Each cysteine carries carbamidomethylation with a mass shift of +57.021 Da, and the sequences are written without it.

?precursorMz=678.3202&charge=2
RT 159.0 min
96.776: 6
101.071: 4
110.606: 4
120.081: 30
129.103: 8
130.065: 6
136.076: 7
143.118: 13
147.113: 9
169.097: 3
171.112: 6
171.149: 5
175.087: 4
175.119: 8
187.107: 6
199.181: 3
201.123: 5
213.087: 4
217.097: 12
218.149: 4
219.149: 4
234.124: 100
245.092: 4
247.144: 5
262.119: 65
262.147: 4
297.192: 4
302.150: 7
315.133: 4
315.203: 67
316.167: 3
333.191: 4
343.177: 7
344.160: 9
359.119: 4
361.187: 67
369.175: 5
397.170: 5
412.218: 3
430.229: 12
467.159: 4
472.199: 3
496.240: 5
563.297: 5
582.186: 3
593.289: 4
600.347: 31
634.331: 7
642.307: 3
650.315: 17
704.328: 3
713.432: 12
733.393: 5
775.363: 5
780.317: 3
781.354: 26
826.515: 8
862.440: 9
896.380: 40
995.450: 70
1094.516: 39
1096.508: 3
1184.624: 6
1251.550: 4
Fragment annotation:
mz,ion
147.11,y1 +K
593.29,y5
650.32,y6 +G
781.35,y7 +M
896.38,y8 +D
995.45,y9 +V
1094.52,y10 +V
262.12,b2 +NF
361.19,b3 +V
129.10,y1-H2O
245.09,b2-NH3
343.18,b3-H2O
344.16,b3-NH3
234.12,a2
333.19,a3
213.09,int. DP
219.15,int. FV-CO
247.14,int. FV
120.08,immonium F
Top candidate: NFVVDMGFDPSK
Confidence: 99%
Mods: none | Elemental formula: C61H90N14O19S | Monoisotopic mass: 1354.6227 Da | Error: +2.3 ppm | Explained intensity: 60% | Measured neutral mass: 1354.626 Da

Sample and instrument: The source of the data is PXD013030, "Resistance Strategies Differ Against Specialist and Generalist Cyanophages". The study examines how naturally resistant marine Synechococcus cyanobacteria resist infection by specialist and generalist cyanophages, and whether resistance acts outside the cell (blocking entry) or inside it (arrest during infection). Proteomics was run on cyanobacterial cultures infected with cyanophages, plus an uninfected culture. Sample conditions: organism: Synechococcus; treatment: cyanophage infection. Proteins were subjected to digestion with trypsin. Setup: Q Exactive, HCD.